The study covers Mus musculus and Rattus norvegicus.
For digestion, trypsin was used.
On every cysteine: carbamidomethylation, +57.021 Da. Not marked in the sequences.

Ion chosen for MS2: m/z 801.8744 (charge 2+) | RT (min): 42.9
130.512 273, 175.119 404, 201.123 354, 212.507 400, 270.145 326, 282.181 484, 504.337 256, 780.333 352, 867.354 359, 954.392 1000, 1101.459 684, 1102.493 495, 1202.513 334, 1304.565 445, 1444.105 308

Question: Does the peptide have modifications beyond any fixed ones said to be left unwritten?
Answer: Nope.

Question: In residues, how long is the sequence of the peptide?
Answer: It contains 15 residues.

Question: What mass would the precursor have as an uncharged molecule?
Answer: Applying (m/z − 1.00728) × 2 yields 1601.734 Da.

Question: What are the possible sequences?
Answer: LSVTTFSSSGACETR
ID confidence: 99%
Close rivals: none close

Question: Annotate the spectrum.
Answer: y1 +R at 175.119 | y7 at 780.333 | y8 +S at 867.354 | y9 +S at 954.392 | y10 +F at 1101.459 | y11 +T at 1202.513 | b2 +LS at 201.123 | b3-H2O at 282.181

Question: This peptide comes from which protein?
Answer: Receptor-type tyrosine-protein phosphatase O (Ptpro, E9Q612, Mus musculus), residues 406 to 420 (not unique: other genes encoding it, 1).

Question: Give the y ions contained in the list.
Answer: y1, y7, y8, y9, y10 and y11.